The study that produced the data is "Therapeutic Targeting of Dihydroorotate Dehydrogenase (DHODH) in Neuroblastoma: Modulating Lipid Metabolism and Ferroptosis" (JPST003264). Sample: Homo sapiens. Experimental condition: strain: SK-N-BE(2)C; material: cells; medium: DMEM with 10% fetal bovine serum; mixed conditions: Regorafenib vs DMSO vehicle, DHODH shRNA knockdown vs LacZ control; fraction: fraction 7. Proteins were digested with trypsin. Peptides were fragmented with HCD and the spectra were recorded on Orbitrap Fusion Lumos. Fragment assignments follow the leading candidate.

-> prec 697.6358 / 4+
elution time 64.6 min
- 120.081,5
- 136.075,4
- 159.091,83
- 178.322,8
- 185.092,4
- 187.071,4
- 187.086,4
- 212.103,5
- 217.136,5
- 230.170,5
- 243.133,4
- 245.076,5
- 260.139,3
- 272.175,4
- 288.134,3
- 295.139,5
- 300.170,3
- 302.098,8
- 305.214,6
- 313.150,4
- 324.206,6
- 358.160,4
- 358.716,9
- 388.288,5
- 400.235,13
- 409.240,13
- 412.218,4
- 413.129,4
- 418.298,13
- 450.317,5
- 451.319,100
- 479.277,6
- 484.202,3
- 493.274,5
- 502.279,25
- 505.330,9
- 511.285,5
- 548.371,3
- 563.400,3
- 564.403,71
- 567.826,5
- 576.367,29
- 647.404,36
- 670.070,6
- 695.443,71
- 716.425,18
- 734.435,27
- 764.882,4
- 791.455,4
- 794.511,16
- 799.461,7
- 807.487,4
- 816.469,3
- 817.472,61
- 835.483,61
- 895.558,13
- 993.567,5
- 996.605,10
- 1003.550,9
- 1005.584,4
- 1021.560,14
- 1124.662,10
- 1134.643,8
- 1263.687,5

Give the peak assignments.
y1 at 451.319, y2 at 564.403, y3 at 695.443, y4 at 794.511, y5 at 895.558, y6 at 996.605, y8 at 1124.662, b1 at 418.298, b2 at 505.330, b3 at 576.367, b4 at 647.404, b5 at 734.435, b6 at 835.483, b7 at 1021.560, b8 at 1134.643, b9 at 1263.687, b5-H2O at 716.425, b6-H2O at 817.472, b7-H2O at 1003.550, a3 at 548.371, a6 at 807.487, a7 at 993.567, EG internal at 187.071, LE internal at 243.133, ED internal at 245.076, TW-CO internal at 260.139, WL-CO internal at 272.175, TW internal at 288.134, WL internal at 300.170, DEG internal at 302.098, LED internal at 358.160, immonium W at 159.091, cleaved tag at 305.214

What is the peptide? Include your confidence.
  [TMTpro]-LSAASTWLEDEGVGATTVMLK[TMTpro] (prob. 90%)

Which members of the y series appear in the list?
y1, y2, y3, y4, y5, y6 and y8.